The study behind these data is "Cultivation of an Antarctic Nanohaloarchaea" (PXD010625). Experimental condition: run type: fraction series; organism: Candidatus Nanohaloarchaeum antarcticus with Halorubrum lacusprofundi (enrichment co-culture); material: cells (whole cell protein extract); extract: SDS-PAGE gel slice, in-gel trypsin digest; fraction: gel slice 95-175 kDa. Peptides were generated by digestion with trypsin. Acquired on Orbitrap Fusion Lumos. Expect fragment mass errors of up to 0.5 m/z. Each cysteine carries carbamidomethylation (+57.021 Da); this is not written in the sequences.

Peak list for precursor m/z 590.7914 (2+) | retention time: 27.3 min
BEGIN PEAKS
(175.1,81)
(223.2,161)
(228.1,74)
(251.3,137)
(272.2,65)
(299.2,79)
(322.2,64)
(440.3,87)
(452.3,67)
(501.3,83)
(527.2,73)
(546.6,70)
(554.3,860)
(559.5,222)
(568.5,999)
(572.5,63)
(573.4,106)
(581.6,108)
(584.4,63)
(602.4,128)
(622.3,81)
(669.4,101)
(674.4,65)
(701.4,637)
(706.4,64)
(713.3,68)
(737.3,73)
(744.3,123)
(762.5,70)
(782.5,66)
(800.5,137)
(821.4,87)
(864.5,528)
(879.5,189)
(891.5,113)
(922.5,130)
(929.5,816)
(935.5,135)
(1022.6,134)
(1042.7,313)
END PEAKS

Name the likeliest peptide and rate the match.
{"ASSAYFPGQPR": 0.99}

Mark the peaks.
{"y5": 554.3, "y6": 701.4, "y7": 864.5, "y8": 935.5, "y9": 1022.6, "b9-H2O": 891.5, "precursor-H2O++": 581.6, "y4-NH3": 440.3, "y1": 175.1, "b4-H2O": 299.2, "b3-H2O": 228.1, "a5": 452.3, "y2": 272.2, "b7-H2O": 706.4}

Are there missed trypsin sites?
Count: 0.

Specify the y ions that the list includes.
y1, y2, y5, y6, y7, y8 and y9.

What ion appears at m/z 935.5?
That's y8 at m/z 935.5, in other words the last 8 residues (AYFPGQPR), charge 1+.